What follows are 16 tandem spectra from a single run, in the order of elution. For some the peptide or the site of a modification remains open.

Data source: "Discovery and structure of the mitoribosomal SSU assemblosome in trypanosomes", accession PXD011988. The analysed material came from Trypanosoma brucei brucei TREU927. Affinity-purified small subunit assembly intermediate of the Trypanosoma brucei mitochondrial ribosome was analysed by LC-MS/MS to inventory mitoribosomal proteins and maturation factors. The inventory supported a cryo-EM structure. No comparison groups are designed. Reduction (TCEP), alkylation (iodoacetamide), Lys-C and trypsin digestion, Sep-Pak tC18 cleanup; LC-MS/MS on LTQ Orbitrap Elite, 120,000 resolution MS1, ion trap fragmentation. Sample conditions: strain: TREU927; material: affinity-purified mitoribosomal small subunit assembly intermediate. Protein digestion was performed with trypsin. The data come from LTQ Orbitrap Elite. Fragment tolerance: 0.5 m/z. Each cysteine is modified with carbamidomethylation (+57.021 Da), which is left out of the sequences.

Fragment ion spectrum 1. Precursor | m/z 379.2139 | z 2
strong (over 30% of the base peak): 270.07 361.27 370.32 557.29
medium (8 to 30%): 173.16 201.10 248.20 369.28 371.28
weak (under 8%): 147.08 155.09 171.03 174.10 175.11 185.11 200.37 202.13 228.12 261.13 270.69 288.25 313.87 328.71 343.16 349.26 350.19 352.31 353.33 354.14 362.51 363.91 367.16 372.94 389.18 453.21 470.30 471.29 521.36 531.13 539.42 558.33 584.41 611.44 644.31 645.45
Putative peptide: ISSTPPR (0.90)
Intensity explained: 54% | Backbone bonds with an ion: 4 of 6 | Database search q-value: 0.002 | Measured neutral mass: 756.413 Da
Labelled peaks:
* 370.32 = p-H2O(2+)
* 270.07 = b3-H2O
* 557.29 = y5
* 201.10 = b2
* 369.28 = y3
* 173.16 = a2
* 558.33 = y5 iso1
* 644.31 = y6
* 470.30 = y4
* 288.25 = b3
* 645.45 = y6 iso1
* 471.29 = y4 iso1

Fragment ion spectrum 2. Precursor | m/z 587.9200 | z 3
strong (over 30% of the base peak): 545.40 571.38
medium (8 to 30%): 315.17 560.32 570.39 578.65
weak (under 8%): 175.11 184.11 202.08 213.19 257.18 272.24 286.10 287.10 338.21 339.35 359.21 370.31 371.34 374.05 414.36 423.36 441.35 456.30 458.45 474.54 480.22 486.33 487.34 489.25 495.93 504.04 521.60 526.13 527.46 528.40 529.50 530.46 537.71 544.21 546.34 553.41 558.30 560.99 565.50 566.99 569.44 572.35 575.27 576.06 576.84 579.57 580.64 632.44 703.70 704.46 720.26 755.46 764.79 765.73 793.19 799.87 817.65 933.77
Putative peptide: unknown
Measured neutral mass: 1760.738 Da

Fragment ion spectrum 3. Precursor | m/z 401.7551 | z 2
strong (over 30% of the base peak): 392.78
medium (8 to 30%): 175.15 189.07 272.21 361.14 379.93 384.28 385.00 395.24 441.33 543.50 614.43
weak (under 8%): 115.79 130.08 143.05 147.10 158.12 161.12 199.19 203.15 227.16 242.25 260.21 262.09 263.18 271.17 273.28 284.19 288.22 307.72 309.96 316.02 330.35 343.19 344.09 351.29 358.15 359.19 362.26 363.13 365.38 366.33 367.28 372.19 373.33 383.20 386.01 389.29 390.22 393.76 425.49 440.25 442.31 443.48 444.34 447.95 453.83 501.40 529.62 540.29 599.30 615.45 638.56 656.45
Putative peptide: STIQILK (0.95)
Intensity explained: 46% | Backbone bonds with an ion: 5 of 6 | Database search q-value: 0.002 | From protein: Pentacotripeptide-repeat region of PRORP domain-containing protein (Tb11.02.5120, Q384U4) | Measured neutral mass: 801.496 Da
Labelled peaks:
* 392.78 = p-H2O(2+)
* 614.43 = y5
* 189.07 = b2
* 501.40 = y4
* 161.12 = a2
* 260.21 = y2
* 147.10 = y1
* 656.45 = b6
* 284.19 = b3-H2O
* 373.33 = y3
* 615.45 = y5 iso1
* 130.08 = y1-NH3

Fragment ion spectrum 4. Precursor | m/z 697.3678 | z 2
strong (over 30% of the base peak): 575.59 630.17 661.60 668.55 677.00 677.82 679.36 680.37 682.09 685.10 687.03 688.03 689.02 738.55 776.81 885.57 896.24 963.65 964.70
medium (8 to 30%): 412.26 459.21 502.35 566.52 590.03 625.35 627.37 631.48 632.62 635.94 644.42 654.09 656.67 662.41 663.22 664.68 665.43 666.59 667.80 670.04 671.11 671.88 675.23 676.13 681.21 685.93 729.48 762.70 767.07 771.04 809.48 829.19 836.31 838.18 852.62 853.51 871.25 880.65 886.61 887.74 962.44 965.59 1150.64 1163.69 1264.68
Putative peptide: no reliable match
Measured neutral mass: 1392.721 Da

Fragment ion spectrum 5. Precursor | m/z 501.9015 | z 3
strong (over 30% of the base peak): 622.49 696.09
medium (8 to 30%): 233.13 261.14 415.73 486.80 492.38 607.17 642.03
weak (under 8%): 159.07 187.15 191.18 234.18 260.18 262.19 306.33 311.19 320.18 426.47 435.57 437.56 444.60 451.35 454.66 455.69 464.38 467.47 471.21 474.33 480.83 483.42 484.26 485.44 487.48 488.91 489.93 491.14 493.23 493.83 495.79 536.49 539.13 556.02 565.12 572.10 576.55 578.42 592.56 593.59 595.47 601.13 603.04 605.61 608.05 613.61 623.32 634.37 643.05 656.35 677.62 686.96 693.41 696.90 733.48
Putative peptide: unassigned
Measured neutral mass: 1502.683 Da

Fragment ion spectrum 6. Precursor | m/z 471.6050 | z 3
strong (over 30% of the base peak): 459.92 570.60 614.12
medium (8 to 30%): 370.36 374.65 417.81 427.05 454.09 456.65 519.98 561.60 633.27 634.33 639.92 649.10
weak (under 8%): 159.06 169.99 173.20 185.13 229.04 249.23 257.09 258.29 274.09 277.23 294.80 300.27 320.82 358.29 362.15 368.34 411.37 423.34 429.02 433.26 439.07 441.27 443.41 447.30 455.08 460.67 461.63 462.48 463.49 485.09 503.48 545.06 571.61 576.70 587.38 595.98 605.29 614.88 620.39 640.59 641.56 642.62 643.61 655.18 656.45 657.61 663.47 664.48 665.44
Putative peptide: WSTVSLVHSLRK (0.95)
Intensity explained: 30% | Backbone bonds with an ion: 7 of 11 | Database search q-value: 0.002 | From protein: Uncharacterized protein Tb927.8.680, mitochondrial (Tb927.8.680, Q57YG2) | Measured neutral mass: 1411.793 Da
Labelled peaks:
* 570.60 = y10(2+)
* 614.12 = y11(2+)
* 417.81 = y7-H2O(2+)
* 519.98 = y9(2+)
* 634.33 = b11(2+)
* 427.05 = y7(2+)
* 370.36 = y6(2+)
* 274.09 = b2
* 503.48 = y4

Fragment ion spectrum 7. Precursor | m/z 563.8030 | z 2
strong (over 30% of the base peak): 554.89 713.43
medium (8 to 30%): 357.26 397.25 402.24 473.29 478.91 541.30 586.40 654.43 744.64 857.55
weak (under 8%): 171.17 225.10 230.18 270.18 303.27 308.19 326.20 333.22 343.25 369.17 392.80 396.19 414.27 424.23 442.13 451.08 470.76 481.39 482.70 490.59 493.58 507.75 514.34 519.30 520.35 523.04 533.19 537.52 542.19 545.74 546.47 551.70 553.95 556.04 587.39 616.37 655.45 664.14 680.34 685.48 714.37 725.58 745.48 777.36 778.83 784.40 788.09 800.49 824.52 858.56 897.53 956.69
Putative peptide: QTIAPPWSAR (0.90)
Intensity explained: 47% | Backbone bonds with an ion: 6 of 9 | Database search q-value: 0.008 | From protein: A-kinase anchor protein 7-like phosphoesterase domain-containing protein (Tb11.01.5460, Q382E8) | Measured neutral mass: 1125.591 Da
Labelled peaks:
* 554.89 = p-H2O(2+)
* 713.43 = y6
* 357.26 = y6(2+)
* 397.25 = b4-NH3
* 784.40 = y7
* 414.27 = b4
* 714.37 = y6 iso1
* 326.20 = b3-NH3
* 333.22 = y3
* 343.25 = b3
* 897.53 = y8
* 616.37 = y5
* 392.80 = y7(2+)
* 519.30 = y4

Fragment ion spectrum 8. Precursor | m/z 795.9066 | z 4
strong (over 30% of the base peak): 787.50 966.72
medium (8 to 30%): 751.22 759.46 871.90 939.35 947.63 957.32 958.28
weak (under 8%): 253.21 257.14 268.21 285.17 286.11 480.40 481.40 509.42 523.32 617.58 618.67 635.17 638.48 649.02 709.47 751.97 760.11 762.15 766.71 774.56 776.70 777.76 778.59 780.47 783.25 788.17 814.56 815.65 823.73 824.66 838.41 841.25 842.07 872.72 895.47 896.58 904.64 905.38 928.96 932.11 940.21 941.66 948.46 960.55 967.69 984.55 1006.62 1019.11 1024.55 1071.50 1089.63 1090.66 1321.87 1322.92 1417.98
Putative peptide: FHGQVTVDRIDGPEEPPRWYPVFSVPR (0.80)
Measured neutral mass: 3179.597 Da
Labelled peaks:
* 751.22 = y12(2+) or b7-H2O
* 957.32 = y16(2+)
* 871.90 = y22(3+) or y14-NH3(2+)
* 947.63 = y8-NH3 or y24(3+)
* 285.17 = b2
* 766.71 = y19(3+)
* 904.64 = y23(3+)
* 841.25 = b15(2+)
* 815.65 = y13(2+)
* 776.70 = b14(2+)

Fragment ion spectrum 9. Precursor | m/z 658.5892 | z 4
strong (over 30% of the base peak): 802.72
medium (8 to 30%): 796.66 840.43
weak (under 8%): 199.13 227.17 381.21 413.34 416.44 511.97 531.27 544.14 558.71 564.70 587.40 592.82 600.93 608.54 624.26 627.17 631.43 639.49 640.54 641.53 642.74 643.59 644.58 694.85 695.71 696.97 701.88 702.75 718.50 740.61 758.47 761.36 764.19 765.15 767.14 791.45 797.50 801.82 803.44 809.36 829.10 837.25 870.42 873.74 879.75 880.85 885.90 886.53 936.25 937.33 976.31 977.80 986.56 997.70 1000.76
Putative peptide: LLDALLDHVESVHGEELTEDQLR (0.90)
Intensity explained: 66% | Backbone bonds with an ion: 7 of 22 | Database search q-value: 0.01 | From protein: RNA-editing complex protein MP81 (25N14.30, Q586L9) | Measured neutral mass: 2630.328 Da
Labelled peaks:
* 802.72 = y21(3+)
* 796.66 = y21-H2O(3+)
* 840.43 = y22(3+)
* 764.19 = y20(3+)
* 936.25 = b17(2+)
* 879.75 = b16(2+)
* 227.17 = b2
* 740.61 = y19(3+)
* 531.27 = y4
* 199.13 = a2

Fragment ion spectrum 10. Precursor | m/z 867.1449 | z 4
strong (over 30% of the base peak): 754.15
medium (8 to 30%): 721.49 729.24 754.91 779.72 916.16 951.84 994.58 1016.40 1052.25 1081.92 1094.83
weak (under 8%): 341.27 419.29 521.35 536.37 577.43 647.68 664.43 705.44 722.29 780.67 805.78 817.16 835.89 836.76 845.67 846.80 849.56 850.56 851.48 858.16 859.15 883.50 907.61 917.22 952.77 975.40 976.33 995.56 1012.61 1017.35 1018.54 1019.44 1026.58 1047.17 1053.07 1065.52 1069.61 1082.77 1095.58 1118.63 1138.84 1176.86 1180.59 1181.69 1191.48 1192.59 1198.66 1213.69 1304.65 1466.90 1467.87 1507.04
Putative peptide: LAGATEDECEDIMEACITYGMNHAIIERPR (0.99)
Intensity explained: 27% | Backbone bonds with an ion: 9 of 29 | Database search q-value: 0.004 | From protein: NADH dehydrogenase subunit NI8M (Tb11.01.8630, Q380Z9) | Measured neutral mass: 3464.550 Da
Labelled peaks:
* 779.72 = y13(2+)
* 721.49 = y18(3+)
* 916.16 = y15(2+)
* 1016.40 = y17(2+)
* 1081.92 = y18(2+)
* 729.24 = y12(2+)
* 951.84 = y16(2+)
* 1052.25 = y26(3+)
* 1094.83 = y28(3+)
* 1191.48 = b11
* 1304.65 = b12
* 1192.59 = b11 iso1

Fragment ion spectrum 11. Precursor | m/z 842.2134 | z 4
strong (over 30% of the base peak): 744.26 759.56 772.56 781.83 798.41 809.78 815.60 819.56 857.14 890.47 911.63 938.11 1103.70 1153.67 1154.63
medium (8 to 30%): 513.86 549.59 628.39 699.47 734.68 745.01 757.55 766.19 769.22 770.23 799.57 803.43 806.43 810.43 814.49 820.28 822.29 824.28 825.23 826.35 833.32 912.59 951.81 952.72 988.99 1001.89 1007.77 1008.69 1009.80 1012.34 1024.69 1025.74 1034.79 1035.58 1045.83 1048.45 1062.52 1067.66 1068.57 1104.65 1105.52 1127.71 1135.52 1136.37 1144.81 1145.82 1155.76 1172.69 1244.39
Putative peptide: unidentified
Measured neutral mass: 3364.824 Da

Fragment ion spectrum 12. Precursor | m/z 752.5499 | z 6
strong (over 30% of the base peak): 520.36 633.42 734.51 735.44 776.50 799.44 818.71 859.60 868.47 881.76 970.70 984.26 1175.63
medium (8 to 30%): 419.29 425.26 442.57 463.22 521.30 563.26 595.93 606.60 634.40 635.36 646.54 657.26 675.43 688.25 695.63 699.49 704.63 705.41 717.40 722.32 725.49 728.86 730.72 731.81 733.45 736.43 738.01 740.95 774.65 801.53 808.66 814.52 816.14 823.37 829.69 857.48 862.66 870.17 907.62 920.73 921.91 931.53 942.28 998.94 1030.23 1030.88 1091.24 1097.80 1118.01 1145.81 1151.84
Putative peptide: no peptide assigned
Measured neutral mass: 4509.256 Da

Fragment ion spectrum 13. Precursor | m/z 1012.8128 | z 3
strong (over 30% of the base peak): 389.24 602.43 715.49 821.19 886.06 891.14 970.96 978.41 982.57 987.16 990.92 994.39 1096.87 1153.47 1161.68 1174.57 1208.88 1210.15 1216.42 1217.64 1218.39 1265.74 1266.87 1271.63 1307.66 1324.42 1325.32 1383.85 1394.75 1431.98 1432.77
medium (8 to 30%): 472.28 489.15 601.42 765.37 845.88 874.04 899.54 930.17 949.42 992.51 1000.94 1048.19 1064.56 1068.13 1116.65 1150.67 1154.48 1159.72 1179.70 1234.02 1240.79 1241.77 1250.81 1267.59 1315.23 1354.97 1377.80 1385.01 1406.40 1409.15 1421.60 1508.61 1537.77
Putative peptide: none found
Measured neutral mass: 3035.417 Da

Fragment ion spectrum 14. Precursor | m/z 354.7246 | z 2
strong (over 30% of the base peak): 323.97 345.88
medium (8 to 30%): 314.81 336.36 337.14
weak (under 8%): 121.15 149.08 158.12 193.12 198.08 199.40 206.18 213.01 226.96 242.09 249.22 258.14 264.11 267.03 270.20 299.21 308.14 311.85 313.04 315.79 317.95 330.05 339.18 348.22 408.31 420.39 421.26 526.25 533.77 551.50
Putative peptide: no peptide assigned
Measured neutral mass: 707.435 Da

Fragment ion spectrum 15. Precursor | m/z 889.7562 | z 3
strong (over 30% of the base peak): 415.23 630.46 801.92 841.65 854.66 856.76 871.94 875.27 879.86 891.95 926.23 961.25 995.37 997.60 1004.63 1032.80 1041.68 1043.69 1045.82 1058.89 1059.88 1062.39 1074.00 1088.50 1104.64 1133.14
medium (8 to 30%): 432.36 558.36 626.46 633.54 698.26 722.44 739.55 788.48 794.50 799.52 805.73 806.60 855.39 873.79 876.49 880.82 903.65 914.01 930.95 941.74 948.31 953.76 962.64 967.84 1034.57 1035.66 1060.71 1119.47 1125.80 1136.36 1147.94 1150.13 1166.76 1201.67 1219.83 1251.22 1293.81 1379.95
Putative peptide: no reliable match
Measured neutral mass: 2666.247 Da

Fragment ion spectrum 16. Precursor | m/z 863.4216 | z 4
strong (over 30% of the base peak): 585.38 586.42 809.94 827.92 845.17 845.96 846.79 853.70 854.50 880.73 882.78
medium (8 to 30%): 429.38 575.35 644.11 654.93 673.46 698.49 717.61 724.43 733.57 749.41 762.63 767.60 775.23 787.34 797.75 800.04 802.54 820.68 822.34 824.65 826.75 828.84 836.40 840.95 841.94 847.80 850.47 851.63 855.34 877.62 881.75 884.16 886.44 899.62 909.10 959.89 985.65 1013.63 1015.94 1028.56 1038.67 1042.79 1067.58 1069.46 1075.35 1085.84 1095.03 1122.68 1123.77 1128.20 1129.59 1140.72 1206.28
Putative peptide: no reliable match
Measured neutral mass: 3449.657 Da